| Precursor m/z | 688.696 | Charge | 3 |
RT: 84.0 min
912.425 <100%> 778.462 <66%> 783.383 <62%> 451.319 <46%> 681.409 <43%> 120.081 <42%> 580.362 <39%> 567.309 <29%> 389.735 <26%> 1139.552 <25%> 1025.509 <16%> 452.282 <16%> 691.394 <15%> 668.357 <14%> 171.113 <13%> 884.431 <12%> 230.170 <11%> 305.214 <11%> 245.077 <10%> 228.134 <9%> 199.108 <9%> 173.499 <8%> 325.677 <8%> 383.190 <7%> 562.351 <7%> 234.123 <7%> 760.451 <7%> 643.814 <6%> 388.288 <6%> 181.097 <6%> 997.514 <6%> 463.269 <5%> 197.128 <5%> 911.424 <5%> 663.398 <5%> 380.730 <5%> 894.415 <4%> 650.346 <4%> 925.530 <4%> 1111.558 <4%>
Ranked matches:
- [TMTpro]-FDTDELNFPTEK[TMTpro]: 99%
Mods: a TMTpro tag on the N-terminus and a TMTpro tag on K12
Elemental formula: C81[13C]14H144N16[15N]4O30
Backbone bonds with an ion: 11 of 11
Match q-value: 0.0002
From protein: Sodium/potassium-transporting ATPase subunit alpha-2 (Atp1a2, P06686)
Protein positions: 568-579
Protein's organism: Rattus norvegicus
Stretches of unproven order: none
Annotation:
120.081,Imm-F
171.113,int PT-CO
181.097,int PT-H2O
199.108,int PT
228.134,int LN
245.077,int DE
305.214,intact tag
380.730,y4-H2O^2
389.735,y4^2
451.319,y1
452.282,b1
463.269,y5^2
562.351,y2-H2O
567.309,b2
580.362,y2
650.346,b3-H2O
663.398,y3-H2O
668.357,b3
681.409,y3
760.451,y4-H2O
778.462,y4
783.383,b4
884.431,a5
894.415,b5-H2O
912.425,b5
925.530,y5
997.514,a6
1025.509,b6
1111.558,a7
1139.552,b7

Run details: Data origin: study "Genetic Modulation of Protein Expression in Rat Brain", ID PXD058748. Organism(s): Rattus norvegicus. The digesting enzyme was trypsin. Fragmentation by HCD; spectra measured on Orbitrap Fusion.